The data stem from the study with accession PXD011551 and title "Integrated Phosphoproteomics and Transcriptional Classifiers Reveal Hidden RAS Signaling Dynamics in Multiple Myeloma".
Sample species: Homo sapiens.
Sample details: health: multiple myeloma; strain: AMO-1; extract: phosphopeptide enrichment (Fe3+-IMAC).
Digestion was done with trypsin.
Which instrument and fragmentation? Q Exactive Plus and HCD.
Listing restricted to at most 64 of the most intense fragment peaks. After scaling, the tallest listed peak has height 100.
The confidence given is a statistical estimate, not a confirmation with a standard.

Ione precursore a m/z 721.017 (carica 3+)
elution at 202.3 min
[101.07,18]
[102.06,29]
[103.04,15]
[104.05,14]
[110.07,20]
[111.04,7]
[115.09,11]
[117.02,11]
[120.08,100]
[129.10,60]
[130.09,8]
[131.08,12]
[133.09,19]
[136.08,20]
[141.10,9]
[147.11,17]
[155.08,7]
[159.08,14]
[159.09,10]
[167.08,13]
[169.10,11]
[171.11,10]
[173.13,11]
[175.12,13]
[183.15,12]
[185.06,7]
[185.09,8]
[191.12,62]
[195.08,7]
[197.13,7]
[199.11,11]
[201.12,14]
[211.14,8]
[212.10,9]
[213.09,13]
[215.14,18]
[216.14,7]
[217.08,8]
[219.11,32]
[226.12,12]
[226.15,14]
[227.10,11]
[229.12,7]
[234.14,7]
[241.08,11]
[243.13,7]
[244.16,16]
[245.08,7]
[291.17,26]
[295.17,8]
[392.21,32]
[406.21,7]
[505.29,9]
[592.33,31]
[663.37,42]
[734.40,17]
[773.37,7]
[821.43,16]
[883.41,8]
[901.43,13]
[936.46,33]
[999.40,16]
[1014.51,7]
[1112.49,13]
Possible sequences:
- AFMES[Phospho]PKQILDSAASLTGSK - firm, 99%
PTMs: phosphorylation on S5 | Explained intensity: 67% | Bond coverage: 13 of 19 | Measured neutral mass: 2160.029 Da | Stretches of unproven order: A1-F2, M3-Q8
Identified fragments: 101.07 imm. Q | 102.06 imm. E | 104.05 imm. M | 120.08 imm. F | 129.10 y1-H2O | 130.09 y1-NH3 | 131.08 SA-CO internal | 147.11 y1 | 159.08 SA internal | 173.13 SL-CO internal | 191.12 a2 | 197.13 LT-H2O internal | 201.12 SL internal | 215.14 LT internal | 216.14 y2-H2O | 219.11 b2 | 226.15 PK internal | 229.12 LD internal | 234.14 y2 | 291.17 y3 | 392.21 y4 | 505.29 y5 | 592.33 y6 | 663.37 y7 | 734.40 y8 | 773.37 b7-H3PO4 | 821.43 y9 | 901.43 b8-H3PO4 | 936.46 y10 | 999.40 b8 | 1014.51 b9-H3PO4 | 1112.49 b9